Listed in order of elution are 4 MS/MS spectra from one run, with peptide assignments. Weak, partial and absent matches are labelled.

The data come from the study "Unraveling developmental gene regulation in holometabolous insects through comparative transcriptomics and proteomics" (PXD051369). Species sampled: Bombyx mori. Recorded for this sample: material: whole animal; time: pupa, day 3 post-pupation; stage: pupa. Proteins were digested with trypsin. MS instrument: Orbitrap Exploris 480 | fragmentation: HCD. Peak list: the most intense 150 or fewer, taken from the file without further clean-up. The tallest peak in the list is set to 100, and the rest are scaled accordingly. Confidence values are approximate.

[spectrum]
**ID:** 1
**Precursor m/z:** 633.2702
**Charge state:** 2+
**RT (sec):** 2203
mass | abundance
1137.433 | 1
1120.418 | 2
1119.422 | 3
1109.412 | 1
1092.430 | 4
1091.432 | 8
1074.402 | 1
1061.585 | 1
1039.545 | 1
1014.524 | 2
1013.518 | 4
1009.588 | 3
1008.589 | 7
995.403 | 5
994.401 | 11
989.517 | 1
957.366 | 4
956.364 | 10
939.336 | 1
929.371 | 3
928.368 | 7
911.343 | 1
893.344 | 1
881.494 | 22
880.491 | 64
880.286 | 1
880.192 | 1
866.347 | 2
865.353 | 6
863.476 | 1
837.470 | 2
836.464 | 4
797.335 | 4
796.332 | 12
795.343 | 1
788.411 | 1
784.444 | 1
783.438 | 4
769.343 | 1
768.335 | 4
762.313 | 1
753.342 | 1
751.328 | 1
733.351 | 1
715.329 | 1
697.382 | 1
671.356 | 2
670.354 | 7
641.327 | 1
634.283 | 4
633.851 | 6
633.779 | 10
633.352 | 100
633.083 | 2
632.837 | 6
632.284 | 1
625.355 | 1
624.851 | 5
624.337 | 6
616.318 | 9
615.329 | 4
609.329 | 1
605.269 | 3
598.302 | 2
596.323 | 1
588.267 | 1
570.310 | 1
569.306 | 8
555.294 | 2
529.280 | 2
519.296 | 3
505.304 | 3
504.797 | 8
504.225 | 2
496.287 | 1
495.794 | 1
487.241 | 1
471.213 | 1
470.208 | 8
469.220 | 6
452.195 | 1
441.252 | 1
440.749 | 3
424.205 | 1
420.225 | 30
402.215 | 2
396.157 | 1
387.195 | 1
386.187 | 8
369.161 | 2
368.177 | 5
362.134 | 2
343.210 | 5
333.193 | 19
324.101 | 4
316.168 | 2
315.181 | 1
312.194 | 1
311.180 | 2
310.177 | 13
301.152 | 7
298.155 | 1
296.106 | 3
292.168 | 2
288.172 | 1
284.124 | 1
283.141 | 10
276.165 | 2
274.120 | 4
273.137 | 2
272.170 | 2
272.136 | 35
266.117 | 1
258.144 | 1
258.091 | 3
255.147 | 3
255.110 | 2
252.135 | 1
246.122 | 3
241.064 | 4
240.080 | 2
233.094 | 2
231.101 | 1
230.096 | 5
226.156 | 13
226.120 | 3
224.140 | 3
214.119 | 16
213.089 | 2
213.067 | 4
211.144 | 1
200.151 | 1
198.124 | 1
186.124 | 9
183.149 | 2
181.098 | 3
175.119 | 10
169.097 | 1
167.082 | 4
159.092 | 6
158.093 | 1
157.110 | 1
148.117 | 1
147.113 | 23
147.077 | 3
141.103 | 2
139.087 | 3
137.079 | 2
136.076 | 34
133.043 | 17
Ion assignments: y1 +K (147.113); y2 +Y (310.177); y3 +C(cam) (470.208); y5 +EY (762.313); y7 +TM (994.401); b2 +RN(deam) (272.136); b4 +TM (504.225); b6 +EY (796.332); b7 +C(cam) (956.364); b8 +Y (1119.422); y2-H2O (292.168); y3-H2O (452.195); b2-NH3 (255.110); b7-NH3 (939.336); a6 (768.335); a7 (928.368); a8 (1091.432); Imm-C(cam) (133.043); Imm-Y (136.076); Imm-Y iso1 (137.079); y1 iso1 (148.117); b2 iso1 (273.137); y2 iso1 (311.180); y3 iso1 (471.213); a6 iso1 (769.343); b6 iso1 (797.335); a7 iso1 (929.371); b7 iso1 (957.366); y7 iso1 (995.403); a8 iso1 (1092.430); b8 iso1 (1120.418)
Match: RN(deam)TMEYC(cam)YK
Confidence in the match: 98%
Other possibilities: none

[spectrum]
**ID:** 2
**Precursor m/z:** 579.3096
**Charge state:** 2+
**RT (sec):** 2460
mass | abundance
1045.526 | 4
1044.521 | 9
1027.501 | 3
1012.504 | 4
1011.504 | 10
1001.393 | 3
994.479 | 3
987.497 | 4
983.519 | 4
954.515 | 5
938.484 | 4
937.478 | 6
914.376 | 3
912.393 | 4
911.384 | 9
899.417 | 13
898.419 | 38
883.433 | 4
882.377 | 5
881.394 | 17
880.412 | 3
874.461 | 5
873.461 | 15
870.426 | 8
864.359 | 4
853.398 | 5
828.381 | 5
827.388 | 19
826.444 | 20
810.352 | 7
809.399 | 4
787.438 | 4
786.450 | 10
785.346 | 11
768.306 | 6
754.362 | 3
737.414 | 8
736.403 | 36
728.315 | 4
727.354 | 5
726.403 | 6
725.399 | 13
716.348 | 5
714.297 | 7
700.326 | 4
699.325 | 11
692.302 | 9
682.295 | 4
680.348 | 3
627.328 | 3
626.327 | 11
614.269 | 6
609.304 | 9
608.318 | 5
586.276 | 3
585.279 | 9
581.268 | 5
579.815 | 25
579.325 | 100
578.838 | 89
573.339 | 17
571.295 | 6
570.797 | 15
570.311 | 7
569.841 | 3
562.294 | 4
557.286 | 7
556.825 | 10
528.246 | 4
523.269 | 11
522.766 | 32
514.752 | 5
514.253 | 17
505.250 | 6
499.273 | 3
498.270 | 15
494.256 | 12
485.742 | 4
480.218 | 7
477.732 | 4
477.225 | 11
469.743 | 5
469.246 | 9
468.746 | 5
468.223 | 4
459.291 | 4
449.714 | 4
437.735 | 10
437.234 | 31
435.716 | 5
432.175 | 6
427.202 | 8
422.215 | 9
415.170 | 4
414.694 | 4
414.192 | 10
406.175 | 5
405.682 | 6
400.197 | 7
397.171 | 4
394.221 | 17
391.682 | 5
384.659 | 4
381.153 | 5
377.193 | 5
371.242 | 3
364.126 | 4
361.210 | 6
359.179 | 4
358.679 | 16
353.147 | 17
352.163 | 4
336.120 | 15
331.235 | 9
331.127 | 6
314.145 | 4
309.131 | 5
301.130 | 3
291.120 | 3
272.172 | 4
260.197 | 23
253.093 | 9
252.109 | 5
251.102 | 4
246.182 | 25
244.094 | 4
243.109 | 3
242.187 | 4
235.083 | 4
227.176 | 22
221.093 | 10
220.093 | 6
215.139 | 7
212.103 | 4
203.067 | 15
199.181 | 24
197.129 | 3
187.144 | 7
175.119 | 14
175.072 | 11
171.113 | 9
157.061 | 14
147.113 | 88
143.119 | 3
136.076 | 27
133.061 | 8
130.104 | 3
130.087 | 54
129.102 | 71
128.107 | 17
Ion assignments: y1 +K (147.113); y2 +L (260.197); y3 +A (331.235); y4 +Q (459.291); y5 +N (573.339); y6 +Y (736.403); y7 +H (873.461); y7^2+ (437.234); y8 +N (987.497); y8^2+ (494.256); y9 +G (1044.521); y9^2+ (522.766); b2 +IG (171.113); b4 +NH (422.215); b5 +Y (585.279); b6 +N (699.325); b7 +Q (827.388); b7^2+ (414.192); b8 +A (898.419); b8^2+ (449.714); b9 +L (1011.504); y1-H2O (129.102); y1-NH3 (130.087); y2-H2O (242.187); y8-NH3^2+ (485.742); y9-NH3 (1027.501); y9-NH3^2+ (514.253); b6-NH3 (682.295); b7-NH3 (810.352); b7-NH3^2+ (405.682); b8-H2O (880.412); b8-NH3 (881.394); b9-NH3 (994.479); a2 (143.119); a4 (394.221); a5 (557.286); a8 (870.426); prec-NH3^2+ (570.797); int NQ (243.109); int NH (252.109); int HY (301.130); int GNH (309.131); int NQA (314.145); int YNQ (406.175); int NHY (415.170); Imm-Y (136.076); y1-H2O iso1 (130.104); b7^2+ iso1 (414.694); y7^2+ iso1 (437.735); y9-NH3^2+ iso1 (514.752); y9^2+ iso1 (523.269); prec-NH3^2+ iso1 (571.295); b6 iso1 (700.326); y7 iso1 (874.461); b8 iso1 (899.417); b9 iso1 (1012.504); y9 iso1 (1045.526)
Match: IGNHYNQALK
Confidence in the match: 99%
Other possibilities: none
Specificity: one end was not made by the enzyme

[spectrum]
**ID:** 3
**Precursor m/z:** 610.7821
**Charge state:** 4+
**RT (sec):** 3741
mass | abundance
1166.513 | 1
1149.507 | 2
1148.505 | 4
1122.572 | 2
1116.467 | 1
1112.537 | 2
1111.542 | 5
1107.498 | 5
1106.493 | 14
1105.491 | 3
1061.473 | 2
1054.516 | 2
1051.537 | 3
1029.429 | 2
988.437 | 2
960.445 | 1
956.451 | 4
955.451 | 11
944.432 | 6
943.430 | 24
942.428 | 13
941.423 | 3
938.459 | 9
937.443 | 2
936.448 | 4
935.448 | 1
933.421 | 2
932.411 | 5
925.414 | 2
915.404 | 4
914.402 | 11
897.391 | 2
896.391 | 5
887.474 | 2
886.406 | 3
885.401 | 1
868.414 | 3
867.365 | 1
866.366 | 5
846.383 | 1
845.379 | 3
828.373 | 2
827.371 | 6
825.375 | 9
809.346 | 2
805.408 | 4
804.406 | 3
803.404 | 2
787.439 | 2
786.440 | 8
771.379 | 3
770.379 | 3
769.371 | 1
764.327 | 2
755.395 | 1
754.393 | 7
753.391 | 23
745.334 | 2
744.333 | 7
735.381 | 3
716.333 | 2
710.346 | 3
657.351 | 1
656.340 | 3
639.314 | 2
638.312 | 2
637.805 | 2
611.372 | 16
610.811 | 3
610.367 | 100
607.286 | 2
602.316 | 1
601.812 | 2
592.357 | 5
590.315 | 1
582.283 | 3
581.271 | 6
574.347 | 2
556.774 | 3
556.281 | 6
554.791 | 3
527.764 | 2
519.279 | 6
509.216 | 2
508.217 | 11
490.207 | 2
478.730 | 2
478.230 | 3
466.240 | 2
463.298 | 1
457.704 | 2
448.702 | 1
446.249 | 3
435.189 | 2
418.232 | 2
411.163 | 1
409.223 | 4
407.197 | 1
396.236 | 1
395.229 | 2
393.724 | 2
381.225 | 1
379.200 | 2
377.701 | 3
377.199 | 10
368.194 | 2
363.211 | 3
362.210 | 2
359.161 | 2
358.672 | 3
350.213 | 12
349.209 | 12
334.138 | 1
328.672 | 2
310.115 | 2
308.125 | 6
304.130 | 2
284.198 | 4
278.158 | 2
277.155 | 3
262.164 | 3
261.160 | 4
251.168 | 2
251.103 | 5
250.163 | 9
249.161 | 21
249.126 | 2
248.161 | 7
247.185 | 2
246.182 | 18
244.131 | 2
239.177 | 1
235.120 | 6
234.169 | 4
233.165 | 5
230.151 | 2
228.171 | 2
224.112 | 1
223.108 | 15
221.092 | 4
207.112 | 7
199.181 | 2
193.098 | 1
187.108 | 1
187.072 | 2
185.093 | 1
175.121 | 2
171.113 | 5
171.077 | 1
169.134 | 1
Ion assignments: y2 +VK (246.182); y4 +GD (418.232); y5 +T (519.279); y6 +H (656.340); y6^2+ (328.672); y7 +P (753.391); y7^2+ (377.199); y8 +D (868.414); y9 +S (955.451); y9^2+ (478.230); y10 +V (1054.516); y10^2+ (527.764); y11 +G (1111.542); y11^2+ (556.281); y12^2+ +Y (637.805); b4 (409.223); b5 +G (466.240); b6 +D (581.271); b7 +Y (744.333); b8 +T (845.379); b9 +S (932.411); b11 +FS (1166.513); y2-H2O (228.171); y6-NH3 (639.314); y7-H2O (735.381); y7-H2O^2+ (368.194); b8-H2O (827.371); b9-H2O (914.402); b9-H2O^2+ (457.704); b10-H2O (1061.473); b11-H2O (1148.505); a4 (381.225); int GVS (244.131); int SYG (308.125); int HGD (310.115); int HTGD (411.163); int PHTGD (508.217); int PHTGDV (607.286); y2 iso1 (247.185); y7^2+ iso1 (377.701); y9^2+ iso1 (478.730); int PHTGD iso1 (509.216); y12^2+ iso1 (638.312); b7 iso1 (745.334); y7 iso1 (754.393); y7 iso2 (755.395); b8-H2O iso1 (828.373); b8 iso1 (846.383); b9-H2O iso1 (915.404); b9 iso1 (933.421); y9 iso1 (956.451); y11 iso1 (1112.537); b11-H2O iso1 (1149.507)
Match: SAIHGDYTSFSYGVSDPHTGDVK
Confidence in the match: 99%
Other possibilities: none
Protein's organism: Bombyx mori
Specificity: one end was not made by the enzyme

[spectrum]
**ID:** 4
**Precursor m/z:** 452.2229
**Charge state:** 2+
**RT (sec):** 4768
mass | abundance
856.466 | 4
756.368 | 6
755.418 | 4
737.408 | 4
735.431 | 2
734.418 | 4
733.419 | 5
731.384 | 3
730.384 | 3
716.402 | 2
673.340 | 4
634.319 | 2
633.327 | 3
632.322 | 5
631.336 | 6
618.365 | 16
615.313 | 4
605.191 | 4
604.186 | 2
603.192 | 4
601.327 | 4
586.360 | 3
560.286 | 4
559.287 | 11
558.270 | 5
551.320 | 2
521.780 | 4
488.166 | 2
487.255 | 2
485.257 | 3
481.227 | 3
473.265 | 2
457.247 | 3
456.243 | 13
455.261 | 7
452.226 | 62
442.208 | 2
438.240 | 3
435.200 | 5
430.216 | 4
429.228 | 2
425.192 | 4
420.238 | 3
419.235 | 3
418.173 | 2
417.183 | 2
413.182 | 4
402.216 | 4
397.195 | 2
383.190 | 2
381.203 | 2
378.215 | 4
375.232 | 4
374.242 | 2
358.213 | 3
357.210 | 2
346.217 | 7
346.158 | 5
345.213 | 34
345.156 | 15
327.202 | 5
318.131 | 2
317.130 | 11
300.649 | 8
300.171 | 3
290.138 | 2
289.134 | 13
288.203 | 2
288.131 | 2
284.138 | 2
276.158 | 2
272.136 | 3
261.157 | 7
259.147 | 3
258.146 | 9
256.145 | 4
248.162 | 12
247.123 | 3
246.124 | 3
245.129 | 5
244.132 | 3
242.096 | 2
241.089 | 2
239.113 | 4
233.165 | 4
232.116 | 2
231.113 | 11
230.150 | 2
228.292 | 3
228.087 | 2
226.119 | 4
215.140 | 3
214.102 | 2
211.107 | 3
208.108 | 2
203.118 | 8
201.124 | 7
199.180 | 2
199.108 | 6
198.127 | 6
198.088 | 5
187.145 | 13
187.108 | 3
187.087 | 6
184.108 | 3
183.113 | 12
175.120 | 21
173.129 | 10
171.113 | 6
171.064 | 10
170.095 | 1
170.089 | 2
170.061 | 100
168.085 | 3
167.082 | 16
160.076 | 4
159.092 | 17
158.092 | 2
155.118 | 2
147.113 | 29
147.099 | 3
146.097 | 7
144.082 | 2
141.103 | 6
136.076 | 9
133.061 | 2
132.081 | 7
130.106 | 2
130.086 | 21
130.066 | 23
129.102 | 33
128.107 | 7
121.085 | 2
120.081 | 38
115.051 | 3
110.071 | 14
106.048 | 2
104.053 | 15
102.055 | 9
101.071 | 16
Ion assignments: y1 +K (147.113); y2 +E (276.158); y4 +PW (559.287); y5 +N (673.340); b2 +(+26)-FG (231.113); b3 +N (345.156); b4 +P (442.208); y1-H2O (129.102); y1-NH3 (130.086); y2-H2O (258.146); a1 (146.097); a2 (203.118); prec^2+ (452.226); int PWE (413.182); Imm-E (102.055); Imm-F (120.081); Imm-W (159.092); Imm-F iso1 (121.085); y1-H2O iso1 (130.106); b2 iso1 (232.116); y2-H2O iso1 (259.147); b3 iso1 (346.158); y4 iso1 (560.286)
Match: (+26)-FGNPWEK
Confidence in the match: 70%
Other possibilities: none